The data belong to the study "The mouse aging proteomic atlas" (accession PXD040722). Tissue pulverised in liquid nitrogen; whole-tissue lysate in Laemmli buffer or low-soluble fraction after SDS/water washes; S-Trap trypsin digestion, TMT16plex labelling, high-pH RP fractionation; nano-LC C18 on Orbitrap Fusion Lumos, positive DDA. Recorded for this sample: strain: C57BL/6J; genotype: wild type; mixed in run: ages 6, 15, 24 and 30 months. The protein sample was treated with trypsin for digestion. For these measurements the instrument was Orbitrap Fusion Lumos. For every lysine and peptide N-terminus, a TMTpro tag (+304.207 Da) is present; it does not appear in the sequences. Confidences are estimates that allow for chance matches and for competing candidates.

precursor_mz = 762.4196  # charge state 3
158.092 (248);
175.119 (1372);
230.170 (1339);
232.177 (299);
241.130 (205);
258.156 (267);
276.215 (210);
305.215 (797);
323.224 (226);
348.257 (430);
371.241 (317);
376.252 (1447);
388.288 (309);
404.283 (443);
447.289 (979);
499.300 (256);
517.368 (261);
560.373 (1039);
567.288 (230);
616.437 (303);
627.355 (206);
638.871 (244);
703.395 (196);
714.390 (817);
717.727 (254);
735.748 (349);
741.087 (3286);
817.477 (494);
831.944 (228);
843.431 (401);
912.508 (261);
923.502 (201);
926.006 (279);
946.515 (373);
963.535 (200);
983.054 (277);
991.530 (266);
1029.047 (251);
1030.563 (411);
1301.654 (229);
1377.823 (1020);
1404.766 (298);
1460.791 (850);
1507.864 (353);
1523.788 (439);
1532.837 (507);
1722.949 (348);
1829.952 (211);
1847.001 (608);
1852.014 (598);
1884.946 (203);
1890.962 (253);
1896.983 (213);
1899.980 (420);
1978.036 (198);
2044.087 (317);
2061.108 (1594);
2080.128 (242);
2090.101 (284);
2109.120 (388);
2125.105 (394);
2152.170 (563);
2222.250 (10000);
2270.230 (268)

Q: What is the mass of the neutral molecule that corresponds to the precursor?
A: Evaluating 3 × (m/z − 1.00728) gives 2284.237 Da.

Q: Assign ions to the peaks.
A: y1 +R = 175.119; b1 +A = 376.252; b2 +A = 447.289; b3 +L = 560.373; b5 +EQ = 817.477; b6 +E = 946.515; b8 +KE = 1507.864; b10 +SQ = 1722.949; b11^2 +Q = 926.006; y1-NH3 = 158.092; y2-CH4SO = 258.156; y3-CH4SO = 371.241; y4-CH4SO = 499.300; y5-CH4SO = 627.355; y6-CH4SO = 714.390; y7-CH4SO = 843.431; y10-CH4SO = 1532.837; a1 = 348.257; p-CH4SO^3 = 741.087; intact tag = 305.215

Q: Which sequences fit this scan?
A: AALEQEKESQQLM[+15.9949]R
Assignment confidence: 99%